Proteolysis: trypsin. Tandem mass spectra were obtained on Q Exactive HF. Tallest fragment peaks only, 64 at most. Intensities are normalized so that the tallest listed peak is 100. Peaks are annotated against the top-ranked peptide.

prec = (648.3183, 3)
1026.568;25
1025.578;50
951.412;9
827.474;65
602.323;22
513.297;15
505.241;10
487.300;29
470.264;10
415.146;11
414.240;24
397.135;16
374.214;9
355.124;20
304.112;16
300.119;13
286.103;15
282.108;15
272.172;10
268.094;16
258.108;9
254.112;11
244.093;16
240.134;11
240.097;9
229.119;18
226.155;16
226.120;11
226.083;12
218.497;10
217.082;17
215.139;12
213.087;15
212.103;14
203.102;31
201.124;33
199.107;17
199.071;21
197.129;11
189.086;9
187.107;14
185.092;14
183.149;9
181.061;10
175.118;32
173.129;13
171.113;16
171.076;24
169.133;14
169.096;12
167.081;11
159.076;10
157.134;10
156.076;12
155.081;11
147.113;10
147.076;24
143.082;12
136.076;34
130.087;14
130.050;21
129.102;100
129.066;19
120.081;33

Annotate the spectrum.
827.47: y_7+ | 1025.58: y_9+ | 175.12: y_1+ | 487.30: y_4+ | 414.24: y_7++ | 602.32: y_5+ | 199.07: b_2-H2O+ | 130.05: b_1+ | 217.08: b_2+ | 304.11: internal-STD | 286.10: internal-STD-H2O | 513.30: y_9++ | 300.12: b_3-H2O+ | 415.15: b_4-H2O+ | 374.21: y_3+ | 189.09: a_2+

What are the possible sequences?
  (+42.01)-SSTDLEQDPTPKDIAQR 0.99

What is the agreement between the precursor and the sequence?
Calculated m/z 648.3166 implies an error of +2.6 ppm.

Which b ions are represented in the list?
b1 and b2.